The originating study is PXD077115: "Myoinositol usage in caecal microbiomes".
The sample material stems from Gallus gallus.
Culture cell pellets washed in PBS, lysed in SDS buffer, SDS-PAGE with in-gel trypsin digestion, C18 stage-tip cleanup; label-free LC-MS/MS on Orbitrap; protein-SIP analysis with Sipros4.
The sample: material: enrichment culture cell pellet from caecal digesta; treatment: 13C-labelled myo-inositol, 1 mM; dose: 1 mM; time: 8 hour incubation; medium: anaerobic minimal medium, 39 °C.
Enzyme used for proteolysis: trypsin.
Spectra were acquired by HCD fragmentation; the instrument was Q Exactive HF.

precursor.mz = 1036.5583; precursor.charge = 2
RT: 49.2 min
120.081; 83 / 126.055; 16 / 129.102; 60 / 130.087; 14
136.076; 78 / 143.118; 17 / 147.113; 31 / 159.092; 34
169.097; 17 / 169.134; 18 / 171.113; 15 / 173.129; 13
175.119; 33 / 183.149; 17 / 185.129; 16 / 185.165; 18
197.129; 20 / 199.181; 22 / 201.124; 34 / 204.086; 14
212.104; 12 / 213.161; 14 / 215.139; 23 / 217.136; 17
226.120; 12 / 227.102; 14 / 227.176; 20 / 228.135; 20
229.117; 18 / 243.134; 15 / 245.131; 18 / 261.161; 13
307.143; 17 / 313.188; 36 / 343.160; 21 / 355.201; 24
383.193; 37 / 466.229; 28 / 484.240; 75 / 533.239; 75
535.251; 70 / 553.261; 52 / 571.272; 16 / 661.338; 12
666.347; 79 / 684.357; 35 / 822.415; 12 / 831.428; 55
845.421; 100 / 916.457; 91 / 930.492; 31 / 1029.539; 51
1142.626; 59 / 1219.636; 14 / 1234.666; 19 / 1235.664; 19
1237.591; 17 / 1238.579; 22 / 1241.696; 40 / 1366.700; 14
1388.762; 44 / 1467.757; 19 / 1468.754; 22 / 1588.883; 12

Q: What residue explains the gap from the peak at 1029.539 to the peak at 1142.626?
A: With a residue mass of 113.084, leucine or isoleucine (L/I) matches the gap of 113.087.

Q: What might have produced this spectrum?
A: [Gln->pyro-Glu]-QSALTSLFVLIAPSKPEC[Carbamidomethyl]K
Probability: 99%

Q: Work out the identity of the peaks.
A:
  120.081 imm. F
  129.102 y1-18
  130.087 y1-17
  147.113 y1
  169.097 int. AP
  173.129 int. SL-28
  185.129 int. AL
  185.165 int. VL-28
  197.129 int. LT-18
  199.181 int. LI-28
  201.124 int. SL
  213.161 int. VL
  215.139 int. LT
  227.102 int. PE
  227.176 int. LI
  261.161 int. LF
  307.143 y2
  313.188 int. PSK
  355.201 a4
  383.193 b4
  466.229 b5-18
  484.240 b5
  533.239 y4
  553.261 b6-18
  571.272 b6
  661.338 y5
  666.347 b7-18
  684.357 b7
  831.428 b8
  845.421 y7
  916.457 y8
  930.492 b9
  1029.539 y9
  1142.626 y10
  1241.696 y11
  1388.762 y12
  1588.883 y14

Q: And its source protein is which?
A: Glycoprotein A33 (GPA33, A0A8V0XYU4), residues 150 to 168.